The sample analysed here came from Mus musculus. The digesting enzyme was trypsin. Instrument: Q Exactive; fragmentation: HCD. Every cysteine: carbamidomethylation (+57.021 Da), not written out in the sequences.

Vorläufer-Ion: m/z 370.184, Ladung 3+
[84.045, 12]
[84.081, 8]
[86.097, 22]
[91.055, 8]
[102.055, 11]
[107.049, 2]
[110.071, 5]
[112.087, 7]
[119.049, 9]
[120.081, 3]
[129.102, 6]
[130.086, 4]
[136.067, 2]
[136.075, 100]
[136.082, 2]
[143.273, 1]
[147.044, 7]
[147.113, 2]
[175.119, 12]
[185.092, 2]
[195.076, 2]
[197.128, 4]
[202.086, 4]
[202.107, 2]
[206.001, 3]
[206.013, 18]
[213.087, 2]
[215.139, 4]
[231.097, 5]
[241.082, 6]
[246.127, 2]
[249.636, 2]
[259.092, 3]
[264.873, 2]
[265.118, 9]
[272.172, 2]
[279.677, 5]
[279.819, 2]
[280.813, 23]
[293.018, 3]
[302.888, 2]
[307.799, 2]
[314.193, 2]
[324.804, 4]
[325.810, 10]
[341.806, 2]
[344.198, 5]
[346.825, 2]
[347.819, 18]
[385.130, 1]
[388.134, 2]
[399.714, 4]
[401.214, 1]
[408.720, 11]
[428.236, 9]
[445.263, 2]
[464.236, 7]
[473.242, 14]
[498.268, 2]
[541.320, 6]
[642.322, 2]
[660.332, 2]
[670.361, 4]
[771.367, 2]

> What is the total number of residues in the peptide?
8 residues long.

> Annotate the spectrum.
175.119 (y1); 445.263 (y3); 279.677 (y4(2+)); 344.198 (y5(2+)); 408.720 (y6(2+)); 473.242 (y7(2+)); 314.193 (y2-NH3); 428.236 (y3-NH3); 541.320 (y4-NH3); 670.361 (y5-NH3); 399.714 (y6-H2O(2+)); 464.236 (y7-H2O(2+)); 265.118 (a2); 231.097 (internal EE-CO); 241.082 (internal EE-H2O); 259.092 (internal EE); 388.134 (internal EEE); 84.045 (Imm-E-H2O); 86.097 (Imm-L/I); 102.055 (Imm-E); 112.087 (Imm-R-NH3); 136.075 (Imm-Y)

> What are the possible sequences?
YEEEINRR (very strong, 99%)

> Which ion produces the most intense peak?
m/z 136.075 corresponds to Imm-Y, i.e. the immonium ion of tyrosine.

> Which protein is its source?
Keratin, type II cytoskeletal 7 (Krt7, Q9DCV7), residues 174 to 181; it is shared, with other genes numbering 2.